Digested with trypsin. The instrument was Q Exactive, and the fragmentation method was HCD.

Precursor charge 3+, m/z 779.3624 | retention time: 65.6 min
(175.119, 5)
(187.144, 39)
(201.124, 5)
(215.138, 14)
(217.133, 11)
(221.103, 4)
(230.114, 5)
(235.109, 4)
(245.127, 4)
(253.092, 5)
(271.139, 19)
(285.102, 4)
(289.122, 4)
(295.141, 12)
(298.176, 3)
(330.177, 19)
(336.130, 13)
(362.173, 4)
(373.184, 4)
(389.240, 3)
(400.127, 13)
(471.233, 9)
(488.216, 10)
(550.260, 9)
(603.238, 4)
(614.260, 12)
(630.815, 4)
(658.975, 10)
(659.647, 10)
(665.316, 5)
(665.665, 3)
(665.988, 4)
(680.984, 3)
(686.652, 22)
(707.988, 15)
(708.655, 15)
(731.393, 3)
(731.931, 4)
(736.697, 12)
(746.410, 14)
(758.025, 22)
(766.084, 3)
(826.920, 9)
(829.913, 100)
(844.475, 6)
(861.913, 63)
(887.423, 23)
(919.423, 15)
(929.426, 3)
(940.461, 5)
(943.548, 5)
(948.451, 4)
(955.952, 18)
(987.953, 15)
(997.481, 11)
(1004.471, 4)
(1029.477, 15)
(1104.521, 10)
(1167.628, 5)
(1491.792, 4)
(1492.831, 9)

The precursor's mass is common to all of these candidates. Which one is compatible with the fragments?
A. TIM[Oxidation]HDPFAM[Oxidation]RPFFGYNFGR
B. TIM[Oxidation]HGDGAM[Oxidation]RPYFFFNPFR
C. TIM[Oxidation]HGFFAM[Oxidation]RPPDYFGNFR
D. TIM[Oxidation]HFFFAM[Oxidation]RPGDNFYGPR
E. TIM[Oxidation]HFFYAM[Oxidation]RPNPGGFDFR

A
Matching b and y ions: 10 for A, 5 for B, 5 for C, 5 for D and 5 for E.

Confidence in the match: very strong
What each peak is: 175.12: y1 | 1104.52: y9 | 630.82: y10 2+ | 861.91: y14 2+ | 919.42: y15 2+ | 987.95: y16 2+ | 658.98: y16 3+ | 707.99: y17 3+ | 215.14: b2 | 362.17: b3 | 614.26: b5 | 929.43: b8 | 829.91: y14-CH4SO 2+ | 887.42: y15-CH4SO 2+ | 955.95: y16-CH4SO 2+ | 298.18: b3-CH4SO | 550.26: b5-CH4SO | 187.14: a2 | 758.03: prec-CH4SO 3+ | 400.13: internal M[Oxidation]HD